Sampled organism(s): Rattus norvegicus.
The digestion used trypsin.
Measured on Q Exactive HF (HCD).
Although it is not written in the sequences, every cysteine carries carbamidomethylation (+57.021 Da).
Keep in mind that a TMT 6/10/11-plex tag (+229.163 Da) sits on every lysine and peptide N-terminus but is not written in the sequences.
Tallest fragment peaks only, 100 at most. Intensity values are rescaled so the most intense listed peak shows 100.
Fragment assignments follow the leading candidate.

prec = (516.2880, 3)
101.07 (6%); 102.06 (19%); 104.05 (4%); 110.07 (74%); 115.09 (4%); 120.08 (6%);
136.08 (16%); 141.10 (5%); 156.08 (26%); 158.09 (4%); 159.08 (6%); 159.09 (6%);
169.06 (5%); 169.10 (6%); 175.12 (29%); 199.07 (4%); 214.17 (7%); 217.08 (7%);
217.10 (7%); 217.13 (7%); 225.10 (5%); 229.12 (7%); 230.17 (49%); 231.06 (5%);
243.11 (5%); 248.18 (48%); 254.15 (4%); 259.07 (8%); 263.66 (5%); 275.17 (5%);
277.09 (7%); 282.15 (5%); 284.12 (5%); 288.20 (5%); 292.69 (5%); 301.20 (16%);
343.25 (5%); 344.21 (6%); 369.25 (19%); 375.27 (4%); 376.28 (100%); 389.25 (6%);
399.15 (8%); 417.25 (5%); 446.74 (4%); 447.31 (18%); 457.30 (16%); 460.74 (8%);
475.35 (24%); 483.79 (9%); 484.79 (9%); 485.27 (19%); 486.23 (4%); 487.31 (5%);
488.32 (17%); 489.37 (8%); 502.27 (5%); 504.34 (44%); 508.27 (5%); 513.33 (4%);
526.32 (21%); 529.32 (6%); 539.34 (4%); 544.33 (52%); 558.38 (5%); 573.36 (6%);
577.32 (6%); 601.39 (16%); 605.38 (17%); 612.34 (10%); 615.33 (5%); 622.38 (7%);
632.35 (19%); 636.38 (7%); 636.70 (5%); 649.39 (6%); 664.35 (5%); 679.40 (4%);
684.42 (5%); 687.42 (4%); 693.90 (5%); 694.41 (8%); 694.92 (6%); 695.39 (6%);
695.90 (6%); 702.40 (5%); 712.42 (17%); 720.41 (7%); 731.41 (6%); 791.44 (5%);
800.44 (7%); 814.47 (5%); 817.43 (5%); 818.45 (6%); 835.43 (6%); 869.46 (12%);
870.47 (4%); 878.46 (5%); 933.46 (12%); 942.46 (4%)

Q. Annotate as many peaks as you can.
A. 376.28 = y1 +K, 447.31 = y2 +A, 504.34 = y3 +G, 605.38 = y4 +T, 720.41 = y5 +D, 835.43 = y6 +N[Deamidated], 502.27 = y8++ +PA, 344.21 = b2 +GG, 457.30 = b3 +L, 544.33 = b4 +S, 712.42 = b6 +PA, 942.46 = b8 +N[Deamidated]D, 487.31 = y3-NH3, 702.40 = y5-H2O, 817.43 = y6-H2O, 526.32 = b4-H2O, 694.41 = b6-H2O, 684.42 = a6, 284.12 = int PAN[Deamidated], 399.15 = int PAN[Deamidated]D, 230.17 = tag ion

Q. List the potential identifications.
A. GGLSPAN[Deamidated]DTGAK
Estimated confidence: near certain

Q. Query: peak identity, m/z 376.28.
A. The ion y1 gives the peak at m/z 376.28; it corresponds to the last residue (K), charge 1+.